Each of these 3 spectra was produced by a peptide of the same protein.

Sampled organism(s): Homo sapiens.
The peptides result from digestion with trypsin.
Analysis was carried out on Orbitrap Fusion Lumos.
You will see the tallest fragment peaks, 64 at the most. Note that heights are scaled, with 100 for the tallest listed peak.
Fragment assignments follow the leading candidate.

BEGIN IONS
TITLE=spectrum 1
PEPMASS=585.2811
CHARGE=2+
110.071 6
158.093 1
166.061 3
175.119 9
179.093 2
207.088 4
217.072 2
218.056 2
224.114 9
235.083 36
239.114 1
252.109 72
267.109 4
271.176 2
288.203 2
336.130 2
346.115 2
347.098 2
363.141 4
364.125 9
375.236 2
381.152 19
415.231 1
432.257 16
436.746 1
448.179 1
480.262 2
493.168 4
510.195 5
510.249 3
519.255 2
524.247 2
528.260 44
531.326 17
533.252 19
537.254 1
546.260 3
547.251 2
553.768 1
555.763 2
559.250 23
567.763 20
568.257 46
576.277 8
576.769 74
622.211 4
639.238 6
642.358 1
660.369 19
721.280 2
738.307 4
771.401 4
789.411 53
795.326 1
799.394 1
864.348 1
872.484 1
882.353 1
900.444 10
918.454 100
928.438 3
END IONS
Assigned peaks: y1 +R (175.119), y2 +L (288.203), y3 +S (375.236), y4 +G (432.257), y5 +V (531.326), y6 +E (660.369), y7 +E (789.411), y8 +E (918.454), y9++ +H (528.260), b2 +NH (252.109), b3 +E (381.152), b4 +E (510.195), b5 +E (639.238), b6 +V (738.307), b7 +G (795.326), b8 +S (882.353), y1-NH3 (158.093), y2-NH3 (271.176), y4-NH3 (415.231), y6-H2O (642.358), y7-H2O (771.401), y8-H2O (900.444), y9-H2O++ (519.255), b2-NH3 (235.083), b3-H2O (363.141), b3-NH3 (364.125), b4-NH3 (493.168), b5-NH3 (622.211), b6-NH3 (721.280), b8-H2O (864.348), a2 (224.114), parent-H2O++ (576.277), parent-NH3++ (576.769), internal-HE-CO (239.114), internal-HE (267.109), immonium H (110.071)
Candidates:
1) NHEEEVGSLR [0.99]

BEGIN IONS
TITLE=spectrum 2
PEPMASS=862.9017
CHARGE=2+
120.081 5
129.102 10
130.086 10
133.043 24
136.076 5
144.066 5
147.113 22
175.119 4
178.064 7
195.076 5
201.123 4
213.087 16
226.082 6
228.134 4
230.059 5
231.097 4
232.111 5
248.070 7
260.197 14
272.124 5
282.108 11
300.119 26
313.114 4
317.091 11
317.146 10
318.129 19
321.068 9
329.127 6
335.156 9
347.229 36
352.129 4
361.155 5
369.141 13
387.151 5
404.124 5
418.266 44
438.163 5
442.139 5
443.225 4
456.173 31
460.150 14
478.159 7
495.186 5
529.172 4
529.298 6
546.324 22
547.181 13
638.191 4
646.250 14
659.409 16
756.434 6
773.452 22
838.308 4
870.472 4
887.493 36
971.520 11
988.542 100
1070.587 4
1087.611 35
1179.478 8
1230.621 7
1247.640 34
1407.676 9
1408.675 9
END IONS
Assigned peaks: y1 +K (147.113), y2 +L (260.197), y3 +S (347.229), y4 +A (418.266), y5 +Q (546.324), y6 +L (659.409), y7 +N (773.452), y8 +N (887.493), y9 +T (988.542), y10 +V (1087.611), y11 +C(cam) (1247.640), y12 +C(cam) (1407.676), b1 +(ac)-T (144.066), b2 +S (231.097), b3 +S (318.129), b4 +C(cam) (478.159), b5 +C(cam) (638.191), b7 +VT (838.308), b10 +NNL (1179.478), y1-H2O (129.102), y1-NH3 (130.086), y5-NH3 (529.298), y8-NH3 (870.472), y9-NH3 (971.520), y10-NH3 (1070.587), y11-NH3 (1230.621), b2-H2O (213.087), b3-H2O (300.119), b4-H2O (460.150), internal-VT (201.123), internal-NL (228.134), internal-SC(cam)-H2O (230.059), internal-SC(cam) (248.070), internal-C(cam)C(cam) (321.068), internal-C(cam)VT (361.155), internal-TNNL (443.225), immonium C(cam) (133.043), y12 isotope (1408.675)
Candidates:
1) (ac)-TSSC(cam)C(cam)VTNNLQASLK [0.99]

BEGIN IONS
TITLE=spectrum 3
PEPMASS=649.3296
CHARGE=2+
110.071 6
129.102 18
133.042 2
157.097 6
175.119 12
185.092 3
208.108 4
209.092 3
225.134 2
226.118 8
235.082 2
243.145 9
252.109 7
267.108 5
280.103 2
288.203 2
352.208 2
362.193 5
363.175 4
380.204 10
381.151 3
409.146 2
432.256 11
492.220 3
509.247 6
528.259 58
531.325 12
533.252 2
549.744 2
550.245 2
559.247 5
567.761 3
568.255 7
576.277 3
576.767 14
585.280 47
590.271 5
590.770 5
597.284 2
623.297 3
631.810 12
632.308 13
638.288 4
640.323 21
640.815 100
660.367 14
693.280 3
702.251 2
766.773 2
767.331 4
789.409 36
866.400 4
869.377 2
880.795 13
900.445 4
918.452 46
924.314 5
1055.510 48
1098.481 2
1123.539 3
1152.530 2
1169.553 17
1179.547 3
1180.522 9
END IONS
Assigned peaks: y1 +R (175.119), y2 +L (288.203), y4 +GS (432.256), y5 +V (531.325), y6 +E (660.367), y7 +E (789.409), y8 +E (918.452), y9 +H (1055.510), y9++ (528.259), y10 +N (1169.553), y10++ (585.280), b2 +KN (243.145), b3 +H (380.204), b4 +E (509.247), b5 +E (638.288), b6 +E (767.331), b7 +V (866.400), b10 +GSL (1123.539), y8-H2O (900.445), y10-NH3 (1152.530), y10-H2O++ (576.277), y10-NH3++ (576.767), b2-H2O (225.134), b2-NH3 (226.118), b3-H2O (362.193), b3-NH3 (363.175), b4-NH3 (492.220), a3 (352.208), parent-H2O++ (640.323), parent-NH3++ (640.815), internal-VG-CO (129.102), internal-VG (157.097), internal-NH (252.109), internal-HE (267.108), internal-NHE (381.151), immonium H (110.071)
Candidates:
1) KNHEEEVGSLR [0.99]

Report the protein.
Keratin, type I cuticular Ha2 (KRT32, Q14532).

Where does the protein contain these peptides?
TSSCCVTNNLQASLK (2-16), KNHEEEVGSLR (232-242), NHEEEVGSLR (233-242).

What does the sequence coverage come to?
Sequence coverage: 26/448 residues, 6%.